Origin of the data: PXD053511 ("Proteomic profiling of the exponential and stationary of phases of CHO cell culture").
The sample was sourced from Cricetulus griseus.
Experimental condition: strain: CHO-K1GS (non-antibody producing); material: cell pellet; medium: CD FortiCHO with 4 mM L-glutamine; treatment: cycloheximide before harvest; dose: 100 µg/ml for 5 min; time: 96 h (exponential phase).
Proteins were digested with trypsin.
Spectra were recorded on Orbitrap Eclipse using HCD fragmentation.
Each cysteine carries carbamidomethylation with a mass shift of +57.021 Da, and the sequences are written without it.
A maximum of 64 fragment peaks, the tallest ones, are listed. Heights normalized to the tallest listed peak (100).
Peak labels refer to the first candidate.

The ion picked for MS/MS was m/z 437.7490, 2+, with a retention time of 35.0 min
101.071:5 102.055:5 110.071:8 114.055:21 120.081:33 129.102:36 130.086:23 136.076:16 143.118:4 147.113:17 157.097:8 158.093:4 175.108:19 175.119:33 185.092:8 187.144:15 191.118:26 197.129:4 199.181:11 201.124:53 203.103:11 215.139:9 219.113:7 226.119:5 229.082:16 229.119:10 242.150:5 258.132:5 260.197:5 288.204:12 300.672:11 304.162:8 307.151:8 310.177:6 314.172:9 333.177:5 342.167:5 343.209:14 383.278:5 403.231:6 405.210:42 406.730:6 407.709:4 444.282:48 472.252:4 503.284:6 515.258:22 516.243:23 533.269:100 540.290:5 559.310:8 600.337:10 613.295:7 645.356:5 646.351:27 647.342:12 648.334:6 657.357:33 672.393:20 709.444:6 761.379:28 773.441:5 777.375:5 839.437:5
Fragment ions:
129.102	y1-H2O+
130.086	y1-NH3+
147.113	y1+
175.108	a2+
185.092	b2-H2O+
203.103	b2+
260.197	y2+
444.282	y4+
559.310	y5+
672.393	y6+
773.441	y7+
Matches:
  TTLDPSLK | 0.99
Monoisotopic mass: 873.4807 Da | Mass error: +3.1 ppm | Source protein: Coiled-coil domain containing 134 (Ccdc134, A0A8C2MJE0) | Protein positions: 26-33 | Species: Cricetulus griseus | Precursor neutral mass: 873.483 Da | Residues whose order the peaks leave open: P5-S6
Likely co-fragmented peptide: AFGPGIEGK, 2+, precursor 438.24. Ions: b2+ 219.113, y3+ 333.177, y5+ 503.284, y6+ 600.337, y7+ 657.357